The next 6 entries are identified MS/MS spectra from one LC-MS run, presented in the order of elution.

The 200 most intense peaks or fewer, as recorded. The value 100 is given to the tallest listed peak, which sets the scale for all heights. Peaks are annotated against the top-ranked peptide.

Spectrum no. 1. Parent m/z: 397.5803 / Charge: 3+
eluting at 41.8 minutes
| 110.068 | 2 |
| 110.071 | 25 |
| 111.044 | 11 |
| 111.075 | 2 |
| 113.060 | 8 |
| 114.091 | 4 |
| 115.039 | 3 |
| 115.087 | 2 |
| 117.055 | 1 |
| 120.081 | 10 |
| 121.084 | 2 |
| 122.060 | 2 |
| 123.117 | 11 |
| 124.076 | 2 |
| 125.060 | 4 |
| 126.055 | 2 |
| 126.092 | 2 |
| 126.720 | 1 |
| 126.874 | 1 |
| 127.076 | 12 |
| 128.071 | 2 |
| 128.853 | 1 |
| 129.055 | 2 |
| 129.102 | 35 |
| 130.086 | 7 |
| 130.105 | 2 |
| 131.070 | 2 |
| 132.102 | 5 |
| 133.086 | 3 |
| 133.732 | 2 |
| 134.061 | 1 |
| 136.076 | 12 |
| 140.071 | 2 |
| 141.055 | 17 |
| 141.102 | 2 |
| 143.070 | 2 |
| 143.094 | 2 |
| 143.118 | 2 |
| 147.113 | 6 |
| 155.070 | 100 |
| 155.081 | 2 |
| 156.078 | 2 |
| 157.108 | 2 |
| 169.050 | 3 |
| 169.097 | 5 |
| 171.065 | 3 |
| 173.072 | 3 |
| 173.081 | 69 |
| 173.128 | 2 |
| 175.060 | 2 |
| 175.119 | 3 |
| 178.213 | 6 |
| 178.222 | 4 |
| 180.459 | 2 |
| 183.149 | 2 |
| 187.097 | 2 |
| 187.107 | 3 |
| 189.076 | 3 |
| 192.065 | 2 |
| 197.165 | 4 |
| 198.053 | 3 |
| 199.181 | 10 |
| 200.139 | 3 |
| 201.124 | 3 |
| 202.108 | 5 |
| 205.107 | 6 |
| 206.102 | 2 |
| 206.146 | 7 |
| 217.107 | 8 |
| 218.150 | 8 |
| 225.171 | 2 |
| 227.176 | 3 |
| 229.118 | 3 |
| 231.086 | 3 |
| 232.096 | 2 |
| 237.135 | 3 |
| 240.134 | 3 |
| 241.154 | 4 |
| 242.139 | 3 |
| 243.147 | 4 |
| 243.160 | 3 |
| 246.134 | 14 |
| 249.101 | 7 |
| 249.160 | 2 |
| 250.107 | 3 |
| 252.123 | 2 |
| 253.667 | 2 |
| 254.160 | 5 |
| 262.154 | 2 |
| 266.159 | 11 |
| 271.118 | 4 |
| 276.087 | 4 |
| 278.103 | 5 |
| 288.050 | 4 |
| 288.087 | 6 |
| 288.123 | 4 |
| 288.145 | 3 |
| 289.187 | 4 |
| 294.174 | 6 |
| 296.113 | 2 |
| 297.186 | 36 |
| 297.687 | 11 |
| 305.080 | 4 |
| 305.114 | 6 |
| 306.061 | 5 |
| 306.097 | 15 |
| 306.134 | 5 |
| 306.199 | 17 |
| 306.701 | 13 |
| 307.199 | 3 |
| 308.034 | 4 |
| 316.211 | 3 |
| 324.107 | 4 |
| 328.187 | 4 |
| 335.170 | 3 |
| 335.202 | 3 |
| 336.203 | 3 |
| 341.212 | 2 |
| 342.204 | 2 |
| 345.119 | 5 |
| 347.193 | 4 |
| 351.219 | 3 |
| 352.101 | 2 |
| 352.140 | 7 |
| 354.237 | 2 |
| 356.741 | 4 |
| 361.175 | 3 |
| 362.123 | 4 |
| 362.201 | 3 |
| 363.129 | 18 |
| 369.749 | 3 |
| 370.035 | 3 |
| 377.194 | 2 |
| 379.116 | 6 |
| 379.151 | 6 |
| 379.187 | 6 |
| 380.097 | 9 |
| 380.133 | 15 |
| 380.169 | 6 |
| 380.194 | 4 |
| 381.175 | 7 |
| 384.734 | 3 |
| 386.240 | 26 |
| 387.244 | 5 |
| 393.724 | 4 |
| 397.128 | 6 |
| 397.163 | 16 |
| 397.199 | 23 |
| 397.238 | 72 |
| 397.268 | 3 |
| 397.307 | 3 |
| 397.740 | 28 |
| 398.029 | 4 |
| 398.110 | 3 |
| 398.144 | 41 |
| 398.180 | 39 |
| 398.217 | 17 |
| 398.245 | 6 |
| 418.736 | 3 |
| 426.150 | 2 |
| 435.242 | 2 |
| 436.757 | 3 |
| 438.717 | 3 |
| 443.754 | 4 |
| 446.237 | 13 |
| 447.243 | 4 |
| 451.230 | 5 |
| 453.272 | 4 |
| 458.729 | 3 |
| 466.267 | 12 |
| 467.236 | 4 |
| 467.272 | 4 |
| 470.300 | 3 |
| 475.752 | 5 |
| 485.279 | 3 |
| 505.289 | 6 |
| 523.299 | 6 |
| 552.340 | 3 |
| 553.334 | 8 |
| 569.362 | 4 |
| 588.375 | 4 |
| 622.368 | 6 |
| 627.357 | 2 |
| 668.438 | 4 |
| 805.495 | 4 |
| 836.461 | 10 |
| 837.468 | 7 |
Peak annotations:
mz,ion
110.07,imm H
111.08,imm H M+1
129.10,y1-18
130.09,y1-17
130.11,y1-18 M+1
147.11,y1
200.14,y2-18
201.12,y2-17
218.15,y2
262.15,y5(2+)
289.19,y3
386.24,y4
387.24,y4 M+1
418.74,y8(2+)
453.27,b4-17
466.27,y9-18(2+)
470.30,b4
523.30,y5
552.34,b5-17
569.36,b5
622.37,y6
668.44,b6
805.50,b7
836.46,y8
837.47,y8 M+1
Ranking:
1) KLLDVVHPAAK, confident, 99%
Mods: none
Error: +0.7 ppm
Source protein: T-complex protein 1 subunit eta (CCT7, Q99832)
Species: Homo sapiens

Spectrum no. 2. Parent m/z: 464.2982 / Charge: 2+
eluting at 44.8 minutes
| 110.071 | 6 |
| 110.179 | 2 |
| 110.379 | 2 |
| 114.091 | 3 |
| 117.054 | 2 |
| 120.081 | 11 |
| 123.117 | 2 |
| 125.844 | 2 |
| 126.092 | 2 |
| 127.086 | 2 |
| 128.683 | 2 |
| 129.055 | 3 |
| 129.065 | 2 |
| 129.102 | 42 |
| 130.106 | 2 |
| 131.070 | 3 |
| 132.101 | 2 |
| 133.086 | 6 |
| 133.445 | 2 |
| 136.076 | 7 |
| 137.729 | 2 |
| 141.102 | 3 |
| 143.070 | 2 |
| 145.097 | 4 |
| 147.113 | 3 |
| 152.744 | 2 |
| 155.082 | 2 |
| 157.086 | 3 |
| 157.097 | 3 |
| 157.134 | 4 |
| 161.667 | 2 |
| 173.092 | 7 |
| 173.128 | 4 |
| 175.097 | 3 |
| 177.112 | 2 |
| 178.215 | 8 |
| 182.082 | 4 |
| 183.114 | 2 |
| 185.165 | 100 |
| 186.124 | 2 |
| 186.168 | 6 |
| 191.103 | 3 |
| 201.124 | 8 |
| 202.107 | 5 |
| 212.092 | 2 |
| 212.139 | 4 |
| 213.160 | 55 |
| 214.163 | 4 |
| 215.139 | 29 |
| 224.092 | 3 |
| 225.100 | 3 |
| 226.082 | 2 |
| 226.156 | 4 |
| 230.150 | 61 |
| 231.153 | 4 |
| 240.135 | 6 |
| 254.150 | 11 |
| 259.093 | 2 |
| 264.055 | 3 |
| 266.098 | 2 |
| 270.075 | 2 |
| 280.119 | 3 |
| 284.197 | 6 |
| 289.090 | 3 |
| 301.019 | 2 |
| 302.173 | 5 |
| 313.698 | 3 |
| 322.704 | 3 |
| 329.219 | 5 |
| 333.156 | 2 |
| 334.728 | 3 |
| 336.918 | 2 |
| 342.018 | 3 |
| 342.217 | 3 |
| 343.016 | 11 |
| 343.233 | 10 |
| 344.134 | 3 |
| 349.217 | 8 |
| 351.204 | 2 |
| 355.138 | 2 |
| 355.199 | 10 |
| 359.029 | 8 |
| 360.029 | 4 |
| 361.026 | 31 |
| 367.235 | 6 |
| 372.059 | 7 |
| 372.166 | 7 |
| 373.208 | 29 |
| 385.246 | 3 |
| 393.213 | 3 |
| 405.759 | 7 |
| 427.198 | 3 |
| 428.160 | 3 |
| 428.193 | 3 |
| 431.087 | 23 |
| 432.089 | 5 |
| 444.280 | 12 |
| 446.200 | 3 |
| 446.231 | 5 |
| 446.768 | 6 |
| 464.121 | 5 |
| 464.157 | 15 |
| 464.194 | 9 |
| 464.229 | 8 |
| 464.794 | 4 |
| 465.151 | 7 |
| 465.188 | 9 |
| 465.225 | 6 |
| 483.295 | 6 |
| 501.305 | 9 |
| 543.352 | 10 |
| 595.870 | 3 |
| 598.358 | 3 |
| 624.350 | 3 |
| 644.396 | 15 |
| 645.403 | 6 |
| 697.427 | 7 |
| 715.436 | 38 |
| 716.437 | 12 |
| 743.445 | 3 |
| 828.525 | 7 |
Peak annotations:
mz,ion
185.17,a2
186.17,a2 M+1
213.16,b2
214.16,b2 M+1
215.14,y2
284.20,b3
302.17,internal TVT
313.70,y6-18(2+)
322.70,y6(2+)
329.22,internal VTK
343.23,y3
349.22,y7-18(2+)
367.24,b4-18
373.21,internal ATVT
385.25,b4
405.76,b8(2+)
444.28,y4
543.35,y5
644.40,y6
645.40,y6 M+1
697.43,y7-18
715.44,y7
716.44,y7 M+1
828.53,y8
Ranking:
1) VLATVTKPV, confident, 99%
Mods: none
Error: +1.9 ppm
Source protein: Large ribosomal subunit protein eL6 (RPL6, Q02878)
Species: Homo sapiens

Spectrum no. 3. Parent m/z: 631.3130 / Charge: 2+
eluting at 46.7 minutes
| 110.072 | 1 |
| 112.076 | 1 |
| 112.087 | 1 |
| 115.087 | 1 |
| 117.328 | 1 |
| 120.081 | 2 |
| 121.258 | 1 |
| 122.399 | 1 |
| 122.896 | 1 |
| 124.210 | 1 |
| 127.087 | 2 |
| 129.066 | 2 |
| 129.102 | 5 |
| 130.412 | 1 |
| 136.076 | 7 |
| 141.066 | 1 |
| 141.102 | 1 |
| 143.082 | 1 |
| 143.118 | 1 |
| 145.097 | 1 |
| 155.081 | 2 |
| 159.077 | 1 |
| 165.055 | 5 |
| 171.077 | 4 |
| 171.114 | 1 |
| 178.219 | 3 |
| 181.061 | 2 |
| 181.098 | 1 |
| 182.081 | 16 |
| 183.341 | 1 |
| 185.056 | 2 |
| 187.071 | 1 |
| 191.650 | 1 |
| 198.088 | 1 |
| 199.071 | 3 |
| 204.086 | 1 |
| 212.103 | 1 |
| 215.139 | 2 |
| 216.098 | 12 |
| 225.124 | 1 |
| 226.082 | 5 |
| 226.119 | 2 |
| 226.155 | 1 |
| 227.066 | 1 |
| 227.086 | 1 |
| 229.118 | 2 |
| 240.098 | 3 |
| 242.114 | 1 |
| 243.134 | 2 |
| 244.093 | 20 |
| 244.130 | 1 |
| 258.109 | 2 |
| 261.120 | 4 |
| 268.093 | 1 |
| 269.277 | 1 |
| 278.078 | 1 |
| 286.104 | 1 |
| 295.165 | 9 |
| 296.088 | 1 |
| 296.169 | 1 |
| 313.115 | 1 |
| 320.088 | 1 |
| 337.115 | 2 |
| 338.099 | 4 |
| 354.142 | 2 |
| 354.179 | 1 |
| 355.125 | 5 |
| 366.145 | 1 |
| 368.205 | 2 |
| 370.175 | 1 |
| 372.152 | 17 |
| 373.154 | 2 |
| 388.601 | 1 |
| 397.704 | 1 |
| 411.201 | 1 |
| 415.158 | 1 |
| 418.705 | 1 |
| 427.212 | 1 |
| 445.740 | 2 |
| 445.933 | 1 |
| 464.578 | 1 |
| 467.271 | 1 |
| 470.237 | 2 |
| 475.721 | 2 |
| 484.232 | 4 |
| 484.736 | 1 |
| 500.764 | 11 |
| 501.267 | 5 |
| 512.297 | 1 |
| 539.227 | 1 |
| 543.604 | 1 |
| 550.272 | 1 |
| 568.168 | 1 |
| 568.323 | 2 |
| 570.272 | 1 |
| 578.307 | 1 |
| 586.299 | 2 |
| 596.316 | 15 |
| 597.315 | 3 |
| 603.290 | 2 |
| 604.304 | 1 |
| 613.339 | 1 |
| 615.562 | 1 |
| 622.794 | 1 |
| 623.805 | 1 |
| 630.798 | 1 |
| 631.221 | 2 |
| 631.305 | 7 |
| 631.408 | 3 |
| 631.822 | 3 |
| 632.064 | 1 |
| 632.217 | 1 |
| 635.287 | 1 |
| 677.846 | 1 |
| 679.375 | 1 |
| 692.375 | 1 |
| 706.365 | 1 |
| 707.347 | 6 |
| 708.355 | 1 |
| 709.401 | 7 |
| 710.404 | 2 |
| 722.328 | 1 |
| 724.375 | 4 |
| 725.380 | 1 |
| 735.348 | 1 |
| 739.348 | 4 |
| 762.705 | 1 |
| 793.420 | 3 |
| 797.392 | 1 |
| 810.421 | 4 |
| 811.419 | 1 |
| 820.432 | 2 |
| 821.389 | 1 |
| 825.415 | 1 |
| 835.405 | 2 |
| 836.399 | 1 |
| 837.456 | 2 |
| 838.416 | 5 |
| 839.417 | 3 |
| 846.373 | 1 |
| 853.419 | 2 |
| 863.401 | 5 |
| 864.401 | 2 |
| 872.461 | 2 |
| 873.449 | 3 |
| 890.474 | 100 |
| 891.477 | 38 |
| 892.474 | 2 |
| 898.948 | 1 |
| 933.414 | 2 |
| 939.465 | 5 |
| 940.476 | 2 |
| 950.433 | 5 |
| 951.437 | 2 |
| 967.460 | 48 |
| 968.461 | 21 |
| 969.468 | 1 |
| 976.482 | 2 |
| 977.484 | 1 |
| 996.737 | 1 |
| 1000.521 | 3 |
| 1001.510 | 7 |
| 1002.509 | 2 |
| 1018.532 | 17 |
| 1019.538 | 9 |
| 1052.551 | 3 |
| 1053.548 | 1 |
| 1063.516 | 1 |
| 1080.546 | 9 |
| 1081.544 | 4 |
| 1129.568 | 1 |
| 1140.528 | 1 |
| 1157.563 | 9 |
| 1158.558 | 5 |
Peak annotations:
mz,ion
112.09,imm R-17
136.08,imm Y
182.08,y1
212.10,internal PN
215.14,internal EI-28
216.10,a2
225.12,internal EI-18
226.08,b2-18
226.12,internal QP
227.07,b2-17
229.12,internal VE
240.10,internal EQ-18
243.13,internal EI
244.09,b2
258.11,internal EQ
295.17,y2
296.17,y2 M+1
354.14,b3-18
355.13,b3-17
368.21,internal PNR
370.18,b6(2+)
372.15,b3
373.15,b3 M+1
411.20,b7-17(2+)
445.74,y7(2+)
467.27,internal PNRV
475.72,b8-17(2+)
484.23,b8(2+)
484.74,b8(2+) M+1
500.76,y8-18(2+)
501.27,y8-18(2+) M+1
596.32,internal PNRVE
597.32,internal PNRVE M+1
622.79,p-17(2+)
679.38,y5
709.40,internal PNRVEI
710.40,internal PNRVEI M+1
722.33,b6-17
739.35,b6
793.42,y6
810.42,a7
811.42,a7 M+1
821.39,b7-17
838.42,b7
839.42,b7 M+1
872.46,y7-18
873.45,y7-17
890.47,y7
891.48,y7 M+1
892.47,y7 M+2
939.47,a8
940.48,a8 M+1
950.43,b8-17
951.44,b8-17 M+1
967.46,b8
968.46,b8 M+1
969.47,b8 M+2
1000.52,y8-18
1001.51,y8-17
1002.51,y8-17 M+1
1018.53,y8
1019.54,y8 M+1
1052.55,a9
1053.55,a9 M+1
1063.52,b9-17
1080.55,b9
1081.54,b9 M+1
1129.57,y9-18
Ranking:
1) NEQPNRVEIY, confident, 99%
Mods: none
Error: +1.3 ppm

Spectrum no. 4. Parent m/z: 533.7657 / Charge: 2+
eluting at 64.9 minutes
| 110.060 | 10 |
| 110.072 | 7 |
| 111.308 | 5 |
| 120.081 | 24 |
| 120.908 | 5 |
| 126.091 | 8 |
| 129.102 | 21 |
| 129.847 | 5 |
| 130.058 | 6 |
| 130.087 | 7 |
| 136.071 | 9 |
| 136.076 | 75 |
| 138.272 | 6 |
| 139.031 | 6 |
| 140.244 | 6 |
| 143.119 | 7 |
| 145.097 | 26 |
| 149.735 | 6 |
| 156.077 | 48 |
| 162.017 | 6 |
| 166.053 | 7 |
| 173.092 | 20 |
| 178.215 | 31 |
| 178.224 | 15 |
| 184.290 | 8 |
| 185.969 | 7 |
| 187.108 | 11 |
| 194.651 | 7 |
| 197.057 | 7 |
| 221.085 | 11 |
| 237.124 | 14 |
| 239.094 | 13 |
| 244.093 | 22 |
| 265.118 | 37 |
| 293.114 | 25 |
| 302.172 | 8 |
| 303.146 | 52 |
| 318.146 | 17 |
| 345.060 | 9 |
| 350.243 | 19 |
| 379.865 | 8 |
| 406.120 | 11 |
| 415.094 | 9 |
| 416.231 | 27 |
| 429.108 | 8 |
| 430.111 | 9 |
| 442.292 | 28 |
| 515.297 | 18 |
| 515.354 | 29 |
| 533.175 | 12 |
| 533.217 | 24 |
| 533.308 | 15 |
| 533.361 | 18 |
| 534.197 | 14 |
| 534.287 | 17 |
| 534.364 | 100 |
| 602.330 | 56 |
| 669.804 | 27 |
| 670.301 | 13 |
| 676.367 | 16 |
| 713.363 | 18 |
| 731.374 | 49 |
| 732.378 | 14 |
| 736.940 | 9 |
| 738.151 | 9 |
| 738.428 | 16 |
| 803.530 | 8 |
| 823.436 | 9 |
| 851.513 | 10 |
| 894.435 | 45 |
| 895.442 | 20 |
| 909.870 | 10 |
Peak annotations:
mz,ion
110.07,imm H
120.08,imm F
136.08,imm Y
145.10,a2
156.08,y1
173.09,b2
187.11,internal SV
237.12,internal TY-28
265.12,internal TY
293.11,internal YE
303.15,y2
318.15,b3-18
416.23,y3
515.30,y4
602.33,y5
713.36,y6-18
731.37,y6
732.38,y6 M+1
894.44,y7
895.44,y7 M+1
Ranking:
1) ATYESVLFH, confident, 99%
Mods: none
Error: +3.5 ppm
Source protein: 5-taurinomethyluridine-[tRNA] synthase subunit MTO1, mitochondrial (MTO1, Q9Y2Z2)
Species: Homo sapiens

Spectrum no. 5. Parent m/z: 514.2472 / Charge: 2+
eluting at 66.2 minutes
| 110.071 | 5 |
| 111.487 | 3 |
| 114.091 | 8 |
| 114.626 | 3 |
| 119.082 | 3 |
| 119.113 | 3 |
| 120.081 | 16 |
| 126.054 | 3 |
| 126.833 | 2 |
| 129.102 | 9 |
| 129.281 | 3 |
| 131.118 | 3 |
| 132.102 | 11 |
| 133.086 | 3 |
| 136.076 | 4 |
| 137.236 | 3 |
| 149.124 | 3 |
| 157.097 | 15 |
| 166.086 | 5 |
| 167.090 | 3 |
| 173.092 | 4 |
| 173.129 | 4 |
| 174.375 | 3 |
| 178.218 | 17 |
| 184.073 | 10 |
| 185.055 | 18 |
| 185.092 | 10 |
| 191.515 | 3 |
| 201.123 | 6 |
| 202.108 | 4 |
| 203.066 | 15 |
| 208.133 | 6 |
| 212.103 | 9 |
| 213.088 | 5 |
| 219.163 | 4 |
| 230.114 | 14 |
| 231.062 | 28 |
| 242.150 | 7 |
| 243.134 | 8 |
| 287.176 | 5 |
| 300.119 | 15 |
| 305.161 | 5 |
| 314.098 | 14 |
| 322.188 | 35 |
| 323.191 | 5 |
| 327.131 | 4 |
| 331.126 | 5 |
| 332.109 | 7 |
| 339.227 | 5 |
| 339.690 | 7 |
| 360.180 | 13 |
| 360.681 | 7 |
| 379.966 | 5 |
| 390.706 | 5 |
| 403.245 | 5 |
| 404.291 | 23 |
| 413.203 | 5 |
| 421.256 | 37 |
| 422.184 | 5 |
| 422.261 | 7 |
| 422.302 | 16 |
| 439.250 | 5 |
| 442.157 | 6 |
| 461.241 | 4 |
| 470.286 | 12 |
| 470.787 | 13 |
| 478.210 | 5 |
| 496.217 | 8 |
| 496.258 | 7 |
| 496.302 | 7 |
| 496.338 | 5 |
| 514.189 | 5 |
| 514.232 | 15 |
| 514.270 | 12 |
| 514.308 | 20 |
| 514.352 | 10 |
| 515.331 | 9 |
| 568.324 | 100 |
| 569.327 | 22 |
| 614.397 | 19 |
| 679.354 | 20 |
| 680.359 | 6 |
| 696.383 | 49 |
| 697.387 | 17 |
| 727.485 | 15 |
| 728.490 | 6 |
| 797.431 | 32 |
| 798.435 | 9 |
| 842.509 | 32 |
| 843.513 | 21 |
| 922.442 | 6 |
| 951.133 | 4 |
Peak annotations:
mz,ion
120.08,imm F
166.09,y1
203.07,a2
212.10,internal TQ-18
230.11,internal TQ
231.06,b2
305.16,y2-17
314.10,b3-18
322.19,y2
323.19,y2 M+1
332.11,b3
390.71,y6-17(2+)
403.25,y3-18
421.26,y3
422.26,y3 M+1
442.16,b4-18
568.32,y4
569.33,y4 M+1
679.35,y5-17
680.36,y5-17 M+1
696.38,y5
697.39,y5 M+1
797.43,y6
798.44,y6 M+1
Ranking:
1) DDTQFVRF, confident, 99%
Mods: none
Error: +2.7 ppm

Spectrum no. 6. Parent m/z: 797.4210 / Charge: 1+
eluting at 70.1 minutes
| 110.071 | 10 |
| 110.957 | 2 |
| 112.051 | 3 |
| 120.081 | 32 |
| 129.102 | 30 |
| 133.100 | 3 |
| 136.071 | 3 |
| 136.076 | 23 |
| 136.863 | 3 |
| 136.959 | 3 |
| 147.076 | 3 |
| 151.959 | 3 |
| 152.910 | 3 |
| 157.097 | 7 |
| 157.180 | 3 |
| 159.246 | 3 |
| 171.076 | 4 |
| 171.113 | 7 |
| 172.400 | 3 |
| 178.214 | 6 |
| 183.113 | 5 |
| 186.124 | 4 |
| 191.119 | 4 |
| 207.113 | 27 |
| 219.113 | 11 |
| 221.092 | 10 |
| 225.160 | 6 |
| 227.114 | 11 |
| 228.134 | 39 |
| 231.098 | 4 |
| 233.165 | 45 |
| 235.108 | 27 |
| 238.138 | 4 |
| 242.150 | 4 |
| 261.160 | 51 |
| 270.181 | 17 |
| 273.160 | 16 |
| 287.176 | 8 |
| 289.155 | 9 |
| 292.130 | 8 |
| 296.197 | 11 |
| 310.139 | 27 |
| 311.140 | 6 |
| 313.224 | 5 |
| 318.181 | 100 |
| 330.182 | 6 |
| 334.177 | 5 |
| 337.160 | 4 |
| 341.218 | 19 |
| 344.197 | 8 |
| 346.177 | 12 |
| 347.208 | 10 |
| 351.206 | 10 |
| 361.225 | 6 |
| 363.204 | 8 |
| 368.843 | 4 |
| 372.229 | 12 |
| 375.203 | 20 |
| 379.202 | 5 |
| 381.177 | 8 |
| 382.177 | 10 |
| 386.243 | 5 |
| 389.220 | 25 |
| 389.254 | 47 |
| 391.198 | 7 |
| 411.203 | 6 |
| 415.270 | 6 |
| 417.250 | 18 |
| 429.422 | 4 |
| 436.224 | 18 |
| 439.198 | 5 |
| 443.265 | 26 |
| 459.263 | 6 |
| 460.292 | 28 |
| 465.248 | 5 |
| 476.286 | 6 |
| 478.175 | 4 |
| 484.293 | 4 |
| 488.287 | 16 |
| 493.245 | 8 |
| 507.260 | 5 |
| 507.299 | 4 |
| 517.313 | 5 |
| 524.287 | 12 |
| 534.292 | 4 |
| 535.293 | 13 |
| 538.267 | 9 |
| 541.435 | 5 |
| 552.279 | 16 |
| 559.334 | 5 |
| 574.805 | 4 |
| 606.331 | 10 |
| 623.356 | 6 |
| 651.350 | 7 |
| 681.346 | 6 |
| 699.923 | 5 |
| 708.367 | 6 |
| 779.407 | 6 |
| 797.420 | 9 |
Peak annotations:
mz,ion
120.08,imm F
136.08,imm Y
147.08,y2
228.13,internal GVA
233.17,a2
261.16,b2
270.18,internal LGV
292.13,y3-18
310.14,y3
311.14,y3 M+1
318.18,b3
334.18,internal VAY
341.22,internal LGVA
381.18,y4
389.25,a4
391.20,internal GVAY
417.25,b4
460.29,a5
488.29,b5
623.36,a6
651.35,b6
708.37,b7
779.41,p-18
797.42,p
Ranking:
1) FLGVAYGA, confident, 98%
Mods: none
Error: +2.2 ppm
Source protein: ATP synthase F(0) complex subunit e, mitochondrial (ATP5ME, P56385)
Species: Homo sapiens

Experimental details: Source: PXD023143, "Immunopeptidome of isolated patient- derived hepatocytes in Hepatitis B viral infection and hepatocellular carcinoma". Derived from Homo sapiens. Sample conditions: extract: HLA-I bound peptides (immunoprecipitation). A protease was not used on the sample before the peptides were measured. Instrument and fragmentation method: Orbitrap Fusion Lumos, HCD.